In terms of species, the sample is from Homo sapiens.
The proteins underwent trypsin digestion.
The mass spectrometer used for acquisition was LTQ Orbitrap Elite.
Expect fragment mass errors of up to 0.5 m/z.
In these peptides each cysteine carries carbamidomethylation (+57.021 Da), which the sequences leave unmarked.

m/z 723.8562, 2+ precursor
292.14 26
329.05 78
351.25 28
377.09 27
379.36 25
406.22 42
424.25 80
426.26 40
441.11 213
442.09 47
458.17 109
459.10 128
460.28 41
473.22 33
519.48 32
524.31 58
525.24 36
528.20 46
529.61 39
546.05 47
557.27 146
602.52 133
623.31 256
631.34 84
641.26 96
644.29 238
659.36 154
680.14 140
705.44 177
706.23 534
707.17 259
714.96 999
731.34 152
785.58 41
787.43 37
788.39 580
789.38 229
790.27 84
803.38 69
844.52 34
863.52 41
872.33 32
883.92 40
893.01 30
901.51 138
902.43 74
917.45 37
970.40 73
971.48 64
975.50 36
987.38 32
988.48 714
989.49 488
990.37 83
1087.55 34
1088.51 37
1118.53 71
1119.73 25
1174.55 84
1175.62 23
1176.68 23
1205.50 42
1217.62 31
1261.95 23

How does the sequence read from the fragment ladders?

Precursor m/z 723.8562 at 2+ works out to 1445.698 Da neutral mass.

From a start of water plus a proton (19.018), the y ions read from the C-terminal end:
y(n) 329.05: +310.03 = a gap that could be F + Y, or M(+15.99) + Y
y(n) 458.17: +129.12 = E
y(n) 557.27: +99.10 = V
y(n) 644.29: +87.02 = S
y(n) 731.34: +87.05 = S
y(n) 788.39: +57.05 = G
y(n) 901.51: +113.12 = L/I
y(n) 988.48: +86.97 = S
y(n) 1087.55: +99.07 = V
y(n) 1174.55: +87.00 = S
From the final y ion to the whole peptide (MH+): 272.16 = a stretch of undetermined residues

The b-ion series, read from the N-terminus, with a start of 1.007 (one proton):
b(n) 459.10: +458.09 = a stretch of undetermined residues
b(n) 659.36: +200.26 = a gap that could be A + E, or L/I + S, or T + V
b(n) 803.38: +144.02 = a gap that could be G + S
b(n) 1118.53: +315.15 = a gap that could be E + W
b(n) 1205.50: +86.97 = S
Gap from the last b ion to MH+ - H2O: 223.19 = a stretch of undetermined residues

So far the sequence reads (272.16 Da)SVSLGSSVES(223.19 Da), with masses in place of the unread parts. Mass does not tell L from I, so L stands for either.

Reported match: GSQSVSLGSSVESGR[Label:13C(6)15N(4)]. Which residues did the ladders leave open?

272.16 Da is GSQ, whose residues add up to 272.112.
223.19 Da is GR[Label:13C(6)15N(4)], whose residues add up to 223.131.
The whole peptide comes to 1445.699 Da, against 1445.698 measured.

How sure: confident
Ion assignments: 329.05 is y3, 441.11 is b5-H2O or y4-NH3, 458.17 is y4, 459.10 is b5, 460.28 is b5 isotope, 528.20 is b6-H2O, 557.27 is y5, 631.34 is a7, 641.26 is b7-H2O, 644.29 is y6, 659.36 is b7, 714.96 is p-H2O²⁺, 731.34 is y7, 788.39 is y8, 789.38 is y8 isotope, 803.38 is b9, 872.33 is b10-H2O, 901.51 is y9, 902.43 is y9 isotope, 970.40 is y10-H2O, 988.48 is y10, 1087.55 is y11, 1118.53 is b12, 1119.73 is b12 isotope, 1174.55 is y12, 1175.62 is y12 isotope, 1205.50 is b13